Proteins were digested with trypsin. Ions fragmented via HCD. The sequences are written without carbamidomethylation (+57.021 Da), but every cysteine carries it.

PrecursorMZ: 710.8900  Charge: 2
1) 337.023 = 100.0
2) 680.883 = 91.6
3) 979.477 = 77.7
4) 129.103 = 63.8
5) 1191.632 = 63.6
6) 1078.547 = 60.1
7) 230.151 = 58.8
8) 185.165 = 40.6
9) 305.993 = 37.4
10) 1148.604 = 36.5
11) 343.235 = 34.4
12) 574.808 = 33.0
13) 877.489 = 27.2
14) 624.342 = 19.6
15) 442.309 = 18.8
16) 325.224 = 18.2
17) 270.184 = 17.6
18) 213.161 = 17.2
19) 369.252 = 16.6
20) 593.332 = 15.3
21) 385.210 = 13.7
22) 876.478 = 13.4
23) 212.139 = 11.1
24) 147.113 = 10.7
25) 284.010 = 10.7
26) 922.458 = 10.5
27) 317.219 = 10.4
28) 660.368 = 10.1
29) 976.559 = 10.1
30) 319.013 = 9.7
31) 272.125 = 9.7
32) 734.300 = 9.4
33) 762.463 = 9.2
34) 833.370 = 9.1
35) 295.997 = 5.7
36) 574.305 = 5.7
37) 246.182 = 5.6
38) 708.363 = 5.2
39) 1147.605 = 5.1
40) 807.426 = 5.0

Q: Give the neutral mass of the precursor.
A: The expression (m/z − 1.00728) × 2 evaluates to 1419.765 Da.

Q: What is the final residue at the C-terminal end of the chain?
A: Residue: lysine (K).

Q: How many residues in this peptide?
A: The peptide has 13 residues.

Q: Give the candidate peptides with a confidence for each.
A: TKLVGDVDFEAVK
Estimated confidence: 99%

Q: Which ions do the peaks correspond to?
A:
m/z 129.103: y1-H2O
m/z 147.113: y1
m/z 185.165: LV-CO internal
m/z 212.139: b2-H2O
m/z 213.161: LV internal
m/z 230.151: b2
m/z 246.182: y2
m/z 270.184: LVG internal
m/z 272.125: VGD internal
m/z 317.219: y3
m/z 325.224: b3-H2O
m/z 343.235: b3
m/z 385.210: LVGD internal
m/z 442.309: b4
m/z 593.332: y5
m/z 660.368: y12²⁺
m/z 708.363: y6
m/z 807.426: y7
m/z 922.458: y8
m/z 979.477: y9
m/z 1078.547: y10
m/z 1191.632: y11

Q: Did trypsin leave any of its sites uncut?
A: Count: 1. Location: after K2.

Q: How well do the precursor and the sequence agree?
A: The computed m/z is 710.8877; the error is therefore +3.2 ppm.

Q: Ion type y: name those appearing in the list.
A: y1, y2, y3, y5, y6, y7, y8, y9, y10, y11 and y12.

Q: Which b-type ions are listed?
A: b2, b3 and b4.